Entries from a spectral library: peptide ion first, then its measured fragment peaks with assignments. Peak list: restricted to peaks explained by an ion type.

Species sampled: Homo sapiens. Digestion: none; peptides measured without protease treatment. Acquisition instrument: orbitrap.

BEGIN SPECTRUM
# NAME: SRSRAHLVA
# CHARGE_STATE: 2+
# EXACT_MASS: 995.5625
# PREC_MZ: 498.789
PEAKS
110.071 ... 13 <immonium H>
189.123 ... 2 <y2>
227.114 ... 4 <b2-17>
244.141 ... 2 <b2>
439.265 ... 1 <y4>
541.284 ... 10 <b5-17>
678.343 ... 81 <b6-17>
695.369 ... 16 <b6>
753.438 ... 3 <y7>
780.458 ... 23 <a7>
791.427 ... 18 <b7-17>
808.452 ... 11 <b7>
879.527 ... 10 <a8>
890.496 ... 5 <b8-17>
907.522 ... 10 <b8>
996.569 ... 100 <p>
END SPECTRUM
Confidence in the match: 0.99

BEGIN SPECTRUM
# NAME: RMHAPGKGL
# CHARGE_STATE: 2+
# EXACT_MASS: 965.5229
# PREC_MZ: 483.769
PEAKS
110.071 ... 22 <immonium H>
112.087 ... 10 <immonium R-17>
132.102 ... 7 <y1>
189.123 ... 10 <y2>
226.119 ... 4 <int(APG)>
248.627 ... 10 <b4^2+>
260.154 ... 4 <a2>
283.177 ... 36 <int(PGK)>
288.149 ... 6 <b2>
316.658 ... 7 <b6-18^2+>
317.218 ... 12 <y3>
325.663 ... 4 <b6^2+>
354.214 ... 4 <int(APGK)>
374.240 ... 6 <y4>
380.705 ... 5 <b7-18^2+>
397.213 ... 14 <a3>
407.197 ... 8 <b3-18>
408.182 ... 8 <b3-17>
425.208 ... 41 <b3>
468.249 ... 73 <a4>
471.292 ... 17 <y5>
479.218 ... 11 <b4-17>
496.245 ... 100 <b4>
593.296 ... 7 <b5>
622.324 ... 17 <a6>
633.291 ... 5 <b6-17>
650.319 ... 61 <b6>
778.416 ... 37 <b7>
817.425 ... 24 <b8-18>
835.436 ... 44 <b8>
966.531 ... 13 <p>
END SPECTRUM
Confidence in the match: 0.99

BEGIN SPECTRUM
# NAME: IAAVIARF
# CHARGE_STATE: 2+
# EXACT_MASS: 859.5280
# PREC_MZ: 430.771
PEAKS
112.087 ... 3 <immonium R-17>
120.081 ... 25 <immonium F>
143.081 ... 3 <int(AA)>
157.133 ... 45 <a2>
166.086 ... 10 <y1>
185.128 ... 51 <b2>
185.165 ... 4 <int(VI-28)>
213.160 ... 3 <int(VI)>
228.146 ... 2 <int(AR)>
242.150 ... 10 <int(AAV)>
256.166 ... 14 <b3>
284.197 ... 7 <int(AVI)>
305.161 ... 12 <y2-17>
322.187 ... 5 <y2>
327.239 ... 3 <a4>
341.230 ... 12 <int(IAR)>
355.234 ... 5 <b4>
376.198 ... 6 <y3-17>
393.225 ... 12 <y3>
489.282 ... 2 <y4-17>
506.308 ... 54 <y4>
588.351 ... 1 <y5-17>
605.376 ... 36 <y5>
676.414 ... 100 <y6>
747.451 ... 90 <y7>
END SPECTRUM
Confidence in the match: 0.99

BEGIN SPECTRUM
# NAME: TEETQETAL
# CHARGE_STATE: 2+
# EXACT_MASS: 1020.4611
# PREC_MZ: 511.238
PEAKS
132.102 ... 100 <y1>
203.103 ... 50 <a2>
203.139 ... 39 <y2>
213.087 ... 28 <b2-18>
231.098 ... 41 <b2>
284.124 ... 4 <int(ETA-18)>
302.134 ... 5 <int(ETA)>
341.146 ... 33 <int(ETQ-18)>
342.130 ... 15 <b3-18>
359.157 ... 18 <int(ETQ)>
360.140 ... 26 <b3>
443.177 ... 15 <b4-18>
460.204 ... 7 <int(TQET)>
461.188 ... 16 <b4>
571.235 ... 13 <b5-18>
589.246 ... 16 <b5>
718.292 ... 10 <b6>
END SPECTRUM
Confidence in the match: 0.99

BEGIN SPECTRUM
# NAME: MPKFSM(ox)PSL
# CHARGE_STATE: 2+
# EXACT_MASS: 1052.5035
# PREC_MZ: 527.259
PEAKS
120.081 ... 100 <immonium F>
132.102 ... 13 <y1>
201.105 ... 9 <a2>
219.134 ... 18 <y2>
229.101 ... 6 <b2>
316.186 ... 26 <y3>
357.195 ... 9 <b3>
486.255 ... 7 <b4-18>
504.265 ... 14 <b4>
674.334 ... 60 <b6-64>
738.332 ... 22 <b6>
825.422 ... 10 <y7>
922.479 ... 28 <y8>
END SPECTRUM
Confidence in the match: 0.99